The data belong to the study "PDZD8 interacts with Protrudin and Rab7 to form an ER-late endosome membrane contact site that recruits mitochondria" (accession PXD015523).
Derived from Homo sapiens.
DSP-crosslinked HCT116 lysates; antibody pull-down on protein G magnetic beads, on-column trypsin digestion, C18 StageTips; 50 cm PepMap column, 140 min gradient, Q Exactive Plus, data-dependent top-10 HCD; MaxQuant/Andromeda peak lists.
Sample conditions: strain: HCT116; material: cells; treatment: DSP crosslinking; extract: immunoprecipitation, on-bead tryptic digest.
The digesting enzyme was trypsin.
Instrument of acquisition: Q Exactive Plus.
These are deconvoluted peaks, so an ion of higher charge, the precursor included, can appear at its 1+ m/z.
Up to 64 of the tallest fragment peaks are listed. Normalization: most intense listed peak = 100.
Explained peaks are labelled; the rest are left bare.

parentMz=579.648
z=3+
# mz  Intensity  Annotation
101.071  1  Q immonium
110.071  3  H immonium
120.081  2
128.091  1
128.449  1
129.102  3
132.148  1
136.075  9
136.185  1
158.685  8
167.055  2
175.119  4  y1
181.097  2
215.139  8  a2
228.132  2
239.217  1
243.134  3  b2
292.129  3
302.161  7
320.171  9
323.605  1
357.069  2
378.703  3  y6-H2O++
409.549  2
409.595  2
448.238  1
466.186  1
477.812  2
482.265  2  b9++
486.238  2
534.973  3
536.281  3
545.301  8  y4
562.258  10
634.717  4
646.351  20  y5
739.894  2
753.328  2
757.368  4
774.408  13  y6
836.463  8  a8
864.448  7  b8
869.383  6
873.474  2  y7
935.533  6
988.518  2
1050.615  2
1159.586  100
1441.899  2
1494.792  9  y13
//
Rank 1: LEGHKEGIVQTEQIR (prob. 90%)
Formula: C74H125N23O25; Calculated mass: 1735.9217 Da; Intensity explained: 31%; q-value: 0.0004; Organism: Homo sapiens; Measured neutral mass: 1735.922 Da; Residues the ladder does not order: L1-E2, G3-I8, E12-I14